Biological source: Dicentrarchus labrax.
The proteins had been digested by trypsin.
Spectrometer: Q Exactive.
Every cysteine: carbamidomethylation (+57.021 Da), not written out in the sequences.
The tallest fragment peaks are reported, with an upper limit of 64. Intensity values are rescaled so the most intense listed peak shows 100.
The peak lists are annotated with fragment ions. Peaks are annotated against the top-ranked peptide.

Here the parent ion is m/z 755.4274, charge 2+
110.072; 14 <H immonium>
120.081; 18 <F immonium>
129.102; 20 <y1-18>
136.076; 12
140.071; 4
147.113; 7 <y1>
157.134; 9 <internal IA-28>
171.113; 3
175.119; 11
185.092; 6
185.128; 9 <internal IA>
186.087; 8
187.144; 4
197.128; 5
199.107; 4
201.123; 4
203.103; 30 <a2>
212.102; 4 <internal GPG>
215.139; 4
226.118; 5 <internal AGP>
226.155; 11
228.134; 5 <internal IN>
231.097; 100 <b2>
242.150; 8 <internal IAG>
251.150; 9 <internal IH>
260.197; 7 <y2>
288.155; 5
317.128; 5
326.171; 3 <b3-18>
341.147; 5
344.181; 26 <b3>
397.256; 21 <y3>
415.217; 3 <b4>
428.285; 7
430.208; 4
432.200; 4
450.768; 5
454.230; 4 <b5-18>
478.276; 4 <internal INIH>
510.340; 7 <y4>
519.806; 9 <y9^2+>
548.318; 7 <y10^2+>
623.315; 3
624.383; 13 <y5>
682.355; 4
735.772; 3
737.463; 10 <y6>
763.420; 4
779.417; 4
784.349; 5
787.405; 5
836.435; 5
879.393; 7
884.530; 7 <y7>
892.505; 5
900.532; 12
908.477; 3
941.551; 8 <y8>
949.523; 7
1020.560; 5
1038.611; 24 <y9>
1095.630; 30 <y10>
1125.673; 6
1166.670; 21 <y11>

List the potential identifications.
* TEIAGPGFINIHLK, probability 99%

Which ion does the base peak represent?
m/z 231.097 represents b2, namely the first 2 residues (TE), charge 1+.

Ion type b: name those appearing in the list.
b2, b3 and b4.

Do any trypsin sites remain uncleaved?
Count: 0.